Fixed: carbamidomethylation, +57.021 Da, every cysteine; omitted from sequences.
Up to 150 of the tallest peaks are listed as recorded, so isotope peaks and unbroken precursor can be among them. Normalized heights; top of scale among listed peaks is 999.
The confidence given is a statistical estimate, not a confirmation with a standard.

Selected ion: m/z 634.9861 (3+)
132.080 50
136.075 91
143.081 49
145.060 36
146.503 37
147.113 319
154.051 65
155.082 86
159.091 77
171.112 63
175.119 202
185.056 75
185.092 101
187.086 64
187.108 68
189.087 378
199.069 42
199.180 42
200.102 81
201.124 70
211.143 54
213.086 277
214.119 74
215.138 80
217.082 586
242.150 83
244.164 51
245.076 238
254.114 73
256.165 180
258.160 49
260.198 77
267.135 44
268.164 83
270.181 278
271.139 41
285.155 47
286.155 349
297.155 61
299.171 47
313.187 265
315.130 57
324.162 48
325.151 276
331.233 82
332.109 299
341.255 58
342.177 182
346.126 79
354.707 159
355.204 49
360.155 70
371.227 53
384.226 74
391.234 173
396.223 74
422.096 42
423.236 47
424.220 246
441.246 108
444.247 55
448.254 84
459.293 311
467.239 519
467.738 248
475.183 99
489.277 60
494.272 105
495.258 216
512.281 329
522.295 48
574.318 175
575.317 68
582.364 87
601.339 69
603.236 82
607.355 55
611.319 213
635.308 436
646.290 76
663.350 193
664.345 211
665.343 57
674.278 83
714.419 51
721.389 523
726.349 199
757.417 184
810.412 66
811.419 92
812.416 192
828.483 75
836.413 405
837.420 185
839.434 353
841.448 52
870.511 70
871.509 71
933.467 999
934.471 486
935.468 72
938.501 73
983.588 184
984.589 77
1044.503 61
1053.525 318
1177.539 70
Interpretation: QAAAVALTDEPDFDGAALK
Est. probability: 99%
Mods: none | Elemental formula: C83H131N21O30 | Calculated monoisotopic mass: 1901.9371 Da | Mass error: -0.3 ppm | Share of listed intensity explained: 46% | Backbone bonds with an ion: 15 of 18 | Protein: Something about silencing protein 10 (Utp3, Q9JI13) | Location: 349-367 | Organism: Mus musculus | Neutral mass: 1901.936 Da | Order not fixed by the main ion series: Q1-A2, L7-T8, G15-A16
Ion assignments:
y1	147.11
b2	200.10
internal-AAA	214.12
internal-AAV	242.15
b3-NH3	254.11
internal-AAL	256.17
y2	260.20
b3	271.14
internal-AAAV	313.19
internal-DGAA	315.13
b4-H2O	324.16
b4-NH3	325.15
y3	331.23
b4	342.18
internal-TDE	346.13
internal-PDF	360.16
b5-H2O	423.24
b5-NH3	424.22
b5	441.25
y5	459.29
y9++	467.24
y9++ isotope	467.74
internal-PDFD	475.18
b6-H2O	494.27
b6-NH3	495.26
b6	512.28
y6	574.32
y6 isotope	575.32
b7-H2O	607.36
y7	721.39
y8	836.41
y8 isotope	837.42
b9	841.45
y9	933.47
y9 isotope	934.47
y9 2nd isotope	935.47
y10-H2O	1044.50
y11	1177.54

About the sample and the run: The biological source of the sample is Mus musculus. The protease here was trypsin. Recorded on Q Exactive Plus.